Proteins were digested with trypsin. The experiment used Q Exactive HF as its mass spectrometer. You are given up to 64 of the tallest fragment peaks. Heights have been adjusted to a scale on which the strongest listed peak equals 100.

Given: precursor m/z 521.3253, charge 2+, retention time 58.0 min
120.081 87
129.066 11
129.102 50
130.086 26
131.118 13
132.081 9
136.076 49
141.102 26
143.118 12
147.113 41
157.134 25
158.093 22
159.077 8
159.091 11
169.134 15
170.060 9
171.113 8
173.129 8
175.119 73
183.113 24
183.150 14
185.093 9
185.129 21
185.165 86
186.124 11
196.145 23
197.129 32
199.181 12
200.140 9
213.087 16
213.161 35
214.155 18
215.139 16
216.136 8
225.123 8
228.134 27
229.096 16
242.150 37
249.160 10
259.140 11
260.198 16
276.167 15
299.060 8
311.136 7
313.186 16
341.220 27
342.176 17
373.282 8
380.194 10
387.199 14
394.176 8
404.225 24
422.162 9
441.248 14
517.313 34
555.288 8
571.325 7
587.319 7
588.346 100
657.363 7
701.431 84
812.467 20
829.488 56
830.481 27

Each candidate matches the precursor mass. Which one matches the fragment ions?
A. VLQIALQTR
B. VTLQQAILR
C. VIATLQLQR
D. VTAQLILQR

A (VLQIALQTR). Counting the matched b and y ions gives 9 for A, 1 for B, 3 for C and 1 for D.

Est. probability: 99%
Identified fragments: 175.119: y1, 276.167: y2, 404.225: y3, 517.313: y4, 588.346: y5, 701.431: y6, 829.488: y7, 213.161: b2, 341.220: b3, 158.093: y1-NH3, 259.140: y2-NH3, 387.199: y3-NH3, 571.325: y5-NH3, 812.467: y7-NH3, 185.165: a2, 157.134: internal IA-CO, 185.129: internal IA, 214.155: internal LQ-CO, 242.150: internal LQ, 313.186: internal QIA